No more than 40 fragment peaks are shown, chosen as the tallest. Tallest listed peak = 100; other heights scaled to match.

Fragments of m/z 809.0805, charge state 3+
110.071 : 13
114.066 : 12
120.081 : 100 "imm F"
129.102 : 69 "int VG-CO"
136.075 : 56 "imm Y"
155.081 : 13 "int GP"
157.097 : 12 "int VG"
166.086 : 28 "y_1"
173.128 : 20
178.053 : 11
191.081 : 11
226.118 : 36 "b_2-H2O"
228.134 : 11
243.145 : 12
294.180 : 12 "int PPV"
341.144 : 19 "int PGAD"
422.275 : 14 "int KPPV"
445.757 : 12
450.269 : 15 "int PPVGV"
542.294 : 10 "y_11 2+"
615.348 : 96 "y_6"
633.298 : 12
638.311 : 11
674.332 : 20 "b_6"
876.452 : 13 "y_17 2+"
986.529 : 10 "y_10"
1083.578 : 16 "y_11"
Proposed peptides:
1) DKETTVFYSITGPGADKPPVGVF, possible, 60%

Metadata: In terms of species, the sample is from Rattus norvegicus. The study defines the protein composition of scent marks deposited by female rats and compares it with voided urine and clitoral gland extracts to identify the tissue origin of scent proteins. Samples come from Brown Norway and Wistar Han laboratory females and from wild-caught females, and were analysed by label-free quantitative proteomics. Recorded for this sample: method: nanoLC-MS/MS, data-dependent acquisition, label-free. Peptides were produced with trypsin as the protease.